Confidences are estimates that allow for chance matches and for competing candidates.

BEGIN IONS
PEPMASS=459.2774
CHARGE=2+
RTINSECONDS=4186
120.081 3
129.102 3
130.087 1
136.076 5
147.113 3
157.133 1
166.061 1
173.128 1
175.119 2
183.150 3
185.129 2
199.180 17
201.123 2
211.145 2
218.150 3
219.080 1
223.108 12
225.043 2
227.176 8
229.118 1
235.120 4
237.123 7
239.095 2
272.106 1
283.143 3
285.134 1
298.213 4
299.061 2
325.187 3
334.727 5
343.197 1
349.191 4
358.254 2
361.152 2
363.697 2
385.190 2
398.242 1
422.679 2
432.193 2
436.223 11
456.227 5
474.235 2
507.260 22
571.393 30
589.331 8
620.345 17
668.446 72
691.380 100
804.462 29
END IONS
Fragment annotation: [(147.113, "y1 +K"), (218.150, "y2 +A"), (349.191, "y3 +M"), (436.223, "y4 +S"), (507.260, "y5 +A"), (620.345, "y6 +L"), (691.380, "y7 +A"), (804.462, "y8 +L"), (227.176, "b2 +LL"), (298.213, "b3 +A"), (129.102, "y1-18"), (130.087, "y1-17"), (201.123, "y2-17"), (199.180, "a2"), (157.133, "LA-28 internal"), (185.129, "LA internal"), (219.080, "SM internal"), (343.197, "ALAS internal"), (361.152, "ASMA internal")]
Peptide candidates:
#1 LLALASMAK (99%)
PTMs: none
Theoretical neutral mass: 916.5416 Da
Precursor mass error: -1.4 ppm
Share of listed intensity explained: 55%
Backbone bonds with an ion: 8 of 8
Protein: Calponin-1 (CNN1, P51911)
Location: 124-132
Species: Homo sapiens
Termini: one end was not made by the enzyme

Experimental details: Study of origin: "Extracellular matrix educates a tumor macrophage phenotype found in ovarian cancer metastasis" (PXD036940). Sampled organism(s): Homo sapiens. Sample conditions: clinical group: ovarian cancer metastasis; extract: ECM enrichment, urea solubilization, trypsin digest. The digestion used trypsin. Measurements were performed with Q Exactive as the instrument.